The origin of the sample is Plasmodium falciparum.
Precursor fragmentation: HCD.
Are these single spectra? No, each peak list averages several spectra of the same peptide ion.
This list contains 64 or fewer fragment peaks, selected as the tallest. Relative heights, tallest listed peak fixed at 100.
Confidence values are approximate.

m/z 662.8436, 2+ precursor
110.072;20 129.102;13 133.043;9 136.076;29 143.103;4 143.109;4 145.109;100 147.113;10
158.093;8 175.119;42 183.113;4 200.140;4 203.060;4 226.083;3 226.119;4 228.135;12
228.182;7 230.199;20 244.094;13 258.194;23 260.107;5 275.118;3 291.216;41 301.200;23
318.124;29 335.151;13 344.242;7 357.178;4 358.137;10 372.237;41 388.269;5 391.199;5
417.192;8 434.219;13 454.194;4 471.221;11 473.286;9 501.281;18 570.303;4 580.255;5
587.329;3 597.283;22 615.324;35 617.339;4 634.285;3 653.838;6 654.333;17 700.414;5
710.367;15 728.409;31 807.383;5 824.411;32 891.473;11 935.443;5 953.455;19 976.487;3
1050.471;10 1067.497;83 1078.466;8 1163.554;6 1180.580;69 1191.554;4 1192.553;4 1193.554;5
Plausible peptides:
1. [iTRAQ4plex]-INENLYVC[Carbamidomethyl]R, probability 0.99
Calculated mass: 1323.6727 Da
Cleavages seen: 8 of 8
Order not fixed by the main ion series: none
Peaks accounted for: Imm-C(cam) = 133.043 | Imm-Y = 136.076 | cleaved tag = 145.109 | y1-NH3 = 158.093 | y1 = 175.119 | int NL-CO = 200.140 | int NE-H2O = 226.083 | int NL = 228.135 | a1 = 230.199 | int NE = 244.094 | b1 = 258.194 | int VC[Carbamidomethyl] = 260.107 | y2-NH3 = 318.124 | y2 = 335.151 | a2 = 344.242 | int ENL = 357.178 | int NEN = 358.137 | b2 = 372.237 | int NLY = 391.199 | y3-NH3 = 417.192 | y3 = 434.219 | int NENL = 471.221 | a3 = 473.286 | b3 = 501.281 | y4-NH3 = 580.255 | a4 = 587.329 | y4 = 597.283 | b4 = 615.324 | precursor-H2O 2+ = 653.838 | precursor-NH3 2+ = 654.333 | a5 = 700.414 | y5 = 710.367 | b5 = 728.409 | y6-NH3 = 807.383 | y6 = 824.411 | b6 = 891.473 | y7-H2O = 935.443 | y7 = 953.455 | y8-NH3 = 1050.471 | y8 = 1067.497